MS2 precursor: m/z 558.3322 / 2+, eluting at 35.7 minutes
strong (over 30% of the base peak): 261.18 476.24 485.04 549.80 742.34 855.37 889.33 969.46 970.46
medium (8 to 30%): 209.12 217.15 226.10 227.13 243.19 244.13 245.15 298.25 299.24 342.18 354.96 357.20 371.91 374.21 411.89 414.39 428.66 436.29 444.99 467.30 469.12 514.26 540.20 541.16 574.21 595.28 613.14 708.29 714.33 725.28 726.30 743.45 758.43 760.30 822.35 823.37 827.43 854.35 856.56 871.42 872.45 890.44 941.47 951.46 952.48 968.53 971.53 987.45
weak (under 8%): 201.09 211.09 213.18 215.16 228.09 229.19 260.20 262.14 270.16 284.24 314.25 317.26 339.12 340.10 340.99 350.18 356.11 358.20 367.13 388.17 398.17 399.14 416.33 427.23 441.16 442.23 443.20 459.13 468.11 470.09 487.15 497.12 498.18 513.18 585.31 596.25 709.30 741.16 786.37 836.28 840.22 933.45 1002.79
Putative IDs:
  FPIRVELNK - very strong
Molecular formula: C52H86N14O13 | Precursor error: -0.0 ppm | Share of listed intensity explained: 39% | Cleavages seen: 7 of 8 | Precursor neutral mass: 1114.650 Da | Stretches of unproven order: V5-E6
Fragment ions: 485.04 [y8++ or b8++], 742.34 [b6], 969.46 [b8], 855.37 [b7], 261.18 [y2], 217.15 [a2], 871.42 [y7], 968.53 [y8], 856.56 [b7 isotope], 743.45 [b6 isotope], 374.21 [y3], 827.43 [a7], 714.33 [a6], 514.26 [b4], 951.46 [b8-H2O or y8-NH3], 595.28 [b5-H2O], 872.45 [y7 isotope], 941.47 [a8], 758.43 [y6], 357.20 [y3-NH3], 436.29 [y7++], 340.10 [b3-H2O]

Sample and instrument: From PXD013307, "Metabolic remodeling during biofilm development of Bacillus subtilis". The sample originates from Bacillus subtilis subsp. subtilis NCIB 3610 = ATCC 6051 = DSM 10. Experimental condition: strain: NCIB 3610; material: pellicle biofilm cells; time: 28 h. Protein digestion was performed with trypsin. The data were collected using HCD fragmentation. Low-resolution MS/MS; allow 0.5 m/z on fragment masses.